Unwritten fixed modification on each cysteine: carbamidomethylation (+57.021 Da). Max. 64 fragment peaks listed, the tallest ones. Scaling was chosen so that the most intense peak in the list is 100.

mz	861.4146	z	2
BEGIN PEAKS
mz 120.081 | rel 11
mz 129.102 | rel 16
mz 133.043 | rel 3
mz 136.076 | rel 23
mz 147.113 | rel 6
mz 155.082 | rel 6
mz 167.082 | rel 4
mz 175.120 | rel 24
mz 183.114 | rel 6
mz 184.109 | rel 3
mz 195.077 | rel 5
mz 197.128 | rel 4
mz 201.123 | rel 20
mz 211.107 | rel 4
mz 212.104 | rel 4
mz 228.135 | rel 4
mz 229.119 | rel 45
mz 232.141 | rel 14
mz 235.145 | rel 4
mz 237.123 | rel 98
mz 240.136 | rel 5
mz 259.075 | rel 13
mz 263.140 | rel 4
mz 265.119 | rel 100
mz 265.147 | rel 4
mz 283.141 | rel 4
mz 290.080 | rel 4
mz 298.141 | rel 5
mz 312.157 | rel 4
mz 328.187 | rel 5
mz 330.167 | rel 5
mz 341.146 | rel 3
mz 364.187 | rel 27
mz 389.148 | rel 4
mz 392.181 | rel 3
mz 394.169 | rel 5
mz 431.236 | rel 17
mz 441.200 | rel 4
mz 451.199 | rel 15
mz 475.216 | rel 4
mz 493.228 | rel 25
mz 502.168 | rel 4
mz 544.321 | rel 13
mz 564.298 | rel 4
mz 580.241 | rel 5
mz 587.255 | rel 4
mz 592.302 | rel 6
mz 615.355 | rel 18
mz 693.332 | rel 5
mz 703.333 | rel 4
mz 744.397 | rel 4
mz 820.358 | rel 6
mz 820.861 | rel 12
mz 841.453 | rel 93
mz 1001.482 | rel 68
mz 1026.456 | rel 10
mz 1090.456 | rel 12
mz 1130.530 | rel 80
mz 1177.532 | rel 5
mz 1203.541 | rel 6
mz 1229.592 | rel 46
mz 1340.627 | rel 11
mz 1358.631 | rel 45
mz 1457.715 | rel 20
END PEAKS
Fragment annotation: y1 +R at 175.120 | y2 +G at 232.141 | y4 +AQ at 431.236 | y5 +L at 544.321 | y6 +A at 615.355 | y7 +E at 744.397 | y8 +P at 841.453 | y9 +C at 1001.482 | y10 +E at 1130.530 | y11 +V at 1229.592 | y12 +E at 1358.631 | y13 +V at 1457.715 | b2 +TY at 265.119 | b3 +V at 364.187 | b4 +E at 493.228 | b5 +V at 592.302 | y12-H2O at 1340.627 | b4-H2O at 475.216 | b6-H2O at 703.333 | a2 at 237.123 | VE-CO internal at 201.123 | VE-H2O internal at 211.107 | VE internal at 229.119 | YV-CO internal at 235.145 | YV internal at 263.140 | EC internal at 290.080 | PEA internal at 298.141 | VEV internal at 328.187 | VEC internal at 389.148 | YVE internal at 392.181 | imm. C(cam) at 133.043 | imm. Y at 136.076
Leading candidate: TYVEVECPEALAQGR
Certainty: almost certain, 99%
Formula: C73H116N20O26S
Calculated mass: 1720.8090 Da
Matched intensity: 81%
Source protein: Uncharacterized protein (PANT1444_LOCUS11678, A0A7S0EQ26)
Position in protein: 71-85
Protein's organism: Phaeocystis antarctica
Order not shown by the fragments: T1-Y2, A12-Q13

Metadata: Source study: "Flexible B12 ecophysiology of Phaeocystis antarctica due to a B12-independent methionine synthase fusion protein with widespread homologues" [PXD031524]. The sample was obtained from Phaeocystis antarctica. The proteins were cleaved with trypsin. The experiment used Q Exactive as its mass spectrometer.